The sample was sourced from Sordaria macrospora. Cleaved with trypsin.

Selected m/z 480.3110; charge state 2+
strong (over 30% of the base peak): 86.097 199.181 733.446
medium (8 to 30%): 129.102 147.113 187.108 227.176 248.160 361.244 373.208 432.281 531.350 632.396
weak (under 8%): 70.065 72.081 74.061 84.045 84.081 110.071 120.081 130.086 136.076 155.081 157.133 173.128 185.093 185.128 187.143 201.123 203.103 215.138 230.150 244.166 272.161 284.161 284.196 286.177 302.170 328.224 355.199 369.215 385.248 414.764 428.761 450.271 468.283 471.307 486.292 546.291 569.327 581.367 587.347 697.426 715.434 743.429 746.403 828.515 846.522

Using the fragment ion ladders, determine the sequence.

Precursor record: m/z 480.3110 | charge 2+ | neutral mass 958.607 Da.

The y ions, taken from the C-terminus, build up from water plus a proton (19.018):
y1 147.113: +128.095 = K
y2 248.160: +101.047 = T
y3 361.244: +113.084 = L/I
y4 432.281: +71.037 = A
y5 531.350: +99.069 = V
y6 632.396: +101.046 = T
y7 733.446: +101.050 = T
y8 846.522: +113.076 = L/I
Subtracting the last y ion from MH+: 113.09 = L/I

Beginning at a proton (1.007), read the b ions from the N-terminus:
b2 227.176: +226.169 = a gap consistent with L/I + L/I
b3 328.224: +101.048 = T

So the match is LLTTVAITK, and its mass works out to 958.606 Da. Caveat: nothing in these steps tells L from I.

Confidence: very strong, 99%
Peaks accounted for: immonium L/I 86.097 | a2 199.181 | y7 733.446 | b2 227.176 | int. TTVA 373.208 | y6 632.396 | y2 248.160 | y4 432.281 | y1-H2O 129.102 | y1 147.113 | y5 531.350 | y3 361.244 | y8 846.522 | immonium V 72.081 | y8-H2O(2+) 414.764 | immonium K-NH3 84.081 | y1-NH3 130.086 | int. TTV 302.170 | int. TTV-H2O 284.161 | int. LT 215.138 | immonium T 74.061 | int. TV-CO 173.128 | int. AI-CO 157.133 | int. TT-H2O 185.093 | int. TT 203.103 | int. TVA 272.161 | int. LT-CO 187.143 | p-H2O(2+) 471.307 | y8-H2O 828.515 | b6-H2O 581.367 | y2-H2O 230.150 | y7-H2O 715.434 | int. TV 201.123 | int. AIT 286.177 | int. AI 185.128 | int. VAI 284.196 | b3 328.224